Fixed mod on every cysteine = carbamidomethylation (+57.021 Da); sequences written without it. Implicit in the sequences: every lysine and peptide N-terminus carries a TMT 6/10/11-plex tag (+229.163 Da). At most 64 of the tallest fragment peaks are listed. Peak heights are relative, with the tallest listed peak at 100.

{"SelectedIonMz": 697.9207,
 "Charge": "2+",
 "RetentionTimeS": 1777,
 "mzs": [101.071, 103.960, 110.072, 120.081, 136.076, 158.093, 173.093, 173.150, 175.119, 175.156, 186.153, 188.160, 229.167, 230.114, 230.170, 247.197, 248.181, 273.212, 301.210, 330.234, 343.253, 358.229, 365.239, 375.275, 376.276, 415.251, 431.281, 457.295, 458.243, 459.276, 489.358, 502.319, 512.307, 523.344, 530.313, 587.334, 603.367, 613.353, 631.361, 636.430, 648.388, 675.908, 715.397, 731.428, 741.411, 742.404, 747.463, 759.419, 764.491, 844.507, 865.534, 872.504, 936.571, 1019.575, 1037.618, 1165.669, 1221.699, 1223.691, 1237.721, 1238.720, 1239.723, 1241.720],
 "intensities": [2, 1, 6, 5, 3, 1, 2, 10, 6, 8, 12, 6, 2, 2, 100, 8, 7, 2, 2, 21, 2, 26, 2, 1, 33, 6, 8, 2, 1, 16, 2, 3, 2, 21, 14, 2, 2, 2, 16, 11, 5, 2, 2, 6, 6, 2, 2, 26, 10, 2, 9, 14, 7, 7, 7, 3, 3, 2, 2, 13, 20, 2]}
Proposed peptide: QTATQLFK (prob. 99%)
Elemental formula: C58[13C]8H109N13[15N]2O17; Theoretical neutral mass: 1393.8335 Da; Mass error: -4.8 ppm; Bond coverage: 7 of 7; Protein: 60S ribosomal protein L7a (rpl7a, Q6PBZ1); Protein positions: 90-97; Organism: Danio rerio; Measured neutral mass: 1393.827 Da
Peak annotations: 101.071 immonium Q; 120.081 immonium F; 173.093 internal-TA; 230.114 internal-TQ; 230.170 whole tag; 330.234 a1; 358.229 b1; 376.276 y1; 431.281 a2; 459.276 b2; 502.319 a3; 512.307 b3-H2O; 523.344 y2; 530.313 b3; 603.367 a4; 613.353 b4-H2O; 631.361 b4; 636.430 y3; 731.428 a5; 741.411 b5-H2O; 747.463 y4-NH3; 759.419 b5; 764.491 y4; 844.507 a6; 865.534 y5; 872.504 b6; 936.571 y6; 1019.575 b7; 1037.618 y7

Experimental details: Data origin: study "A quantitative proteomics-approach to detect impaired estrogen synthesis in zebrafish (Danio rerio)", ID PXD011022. Species sampled: Danio rerio. Enzyme: trypsin. The instrument used was Q Exactive.